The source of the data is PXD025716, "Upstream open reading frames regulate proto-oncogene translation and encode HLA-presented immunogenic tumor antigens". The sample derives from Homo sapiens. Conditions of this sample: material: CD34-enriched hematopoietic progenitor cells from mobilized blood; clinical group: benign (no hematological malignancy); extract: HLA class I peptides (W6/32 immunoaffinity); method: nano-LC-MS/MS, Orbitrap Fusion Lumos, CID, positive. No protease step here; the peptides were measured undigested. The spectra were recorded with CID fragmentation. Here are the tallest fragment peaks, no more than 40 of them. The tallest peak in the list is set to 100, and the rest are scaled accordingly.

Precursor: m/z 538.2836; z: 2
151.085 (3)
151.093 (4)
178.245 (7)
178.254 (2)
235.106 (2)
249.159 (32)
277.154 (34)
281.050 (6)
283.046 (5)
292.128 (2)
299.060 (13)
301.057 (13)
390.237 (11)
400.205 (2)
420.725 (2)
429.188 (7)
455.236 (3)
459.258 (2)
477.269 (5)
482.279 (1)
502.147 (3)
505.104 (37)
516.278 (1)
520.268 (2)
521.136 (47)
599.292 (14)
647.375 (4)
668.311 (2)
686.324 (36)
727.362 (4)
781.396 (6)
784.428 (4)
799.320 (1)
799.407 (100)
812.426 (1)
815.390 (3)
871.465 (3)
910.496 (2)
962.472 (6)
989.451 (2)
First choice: IYLSGLHSW
Confidence: 99%
Alternatives: -
PTMs: none; Precursor error: +2.6 ppm; Protein match: Carnitine O-palmitoyltransferase 1, liver isoform (CPT1A, P50416); Residues: 31-39; Organism: Homo sapiens; Neutral mass: 1074.553 Da; Order not fixed by the main ion series: G5-L6
Fragment annotation: 799.407 y7, 686.324 y6, 277.154 b2, 249.159 a2, 599.292 y5, 390.237 b3, 429.188 y3, 962.472 y8, 781.396 y7-H2O, 477.269 b4, 784.428 b7, 647.375 b6, 871.465 b8, 292.128 y2, 668.311 y6-H2O, 459.258 b4-H2O, 400.205 y7 2+, 516.278 b5-H2O